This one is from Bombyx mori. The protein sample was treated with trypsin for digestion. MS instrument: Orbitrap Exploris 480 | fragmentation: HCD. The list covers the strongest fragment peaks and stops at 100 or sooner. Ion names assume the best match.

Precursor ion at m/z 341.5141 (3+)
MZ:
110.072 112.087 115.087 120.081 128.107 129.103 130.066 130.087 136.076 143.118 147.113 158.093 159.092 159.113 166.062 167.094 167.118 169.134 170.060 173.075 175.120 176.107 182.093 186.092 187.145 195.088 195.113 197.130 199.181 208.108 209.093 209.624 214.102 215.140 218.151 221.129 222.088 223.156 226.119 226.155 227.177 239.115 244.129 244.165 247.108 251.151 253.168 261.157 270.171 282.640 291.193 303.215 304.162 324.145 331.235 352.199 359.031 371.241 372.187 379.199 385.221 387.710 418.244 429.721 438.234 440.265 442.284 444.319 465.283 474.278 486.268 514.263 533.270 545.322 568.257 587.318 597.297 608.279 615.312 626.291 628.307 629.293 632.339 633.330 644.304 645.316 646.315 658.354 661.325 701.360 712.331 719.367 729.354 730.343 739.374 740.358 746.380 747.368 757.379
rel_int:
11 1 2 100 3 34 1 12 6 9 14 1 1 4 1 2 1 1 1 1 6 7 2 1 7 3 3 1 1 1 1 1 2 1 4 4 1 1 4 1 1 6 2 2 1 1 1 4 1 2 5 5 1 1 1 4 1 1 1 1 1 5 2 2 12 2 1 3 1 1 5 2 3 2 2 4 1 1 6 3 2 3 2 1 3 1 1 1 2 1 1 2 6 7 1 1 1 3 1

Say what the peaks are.
147.113 = y1 +K | 261.157 = y2 +N | 661.325 = y5 +RDE | 387.710 = y6²⁺ +L | 438.234 = y7²⁺ +T | 633.330 = b5 | 129.103 = y1-H2O | 130.087 = y1-NH3 | 244.129 = y2-NH3 | 372.187 = y3-H2O | 644.304 = y5-NH3 | 757.379 = y6-NH3 | 379.199 = y6-NH3²⁺ | 429.721 = y7-NH3²⁺ | 221.129 = a2 | 187.145 = int. TL-CO | 197.130 = int. TL-H2O | 215.140 = int. TL | 371.241 = int. TLR | 385.221 = int. LRD | 486.268 = int. TLRD | 514.263 = int. LRDE | 112.087 = immonium R-NH3 | 120.081 = immonium F

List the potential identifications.
FTLRDENK
ID confidence: 0.99
Alternatives: none in contention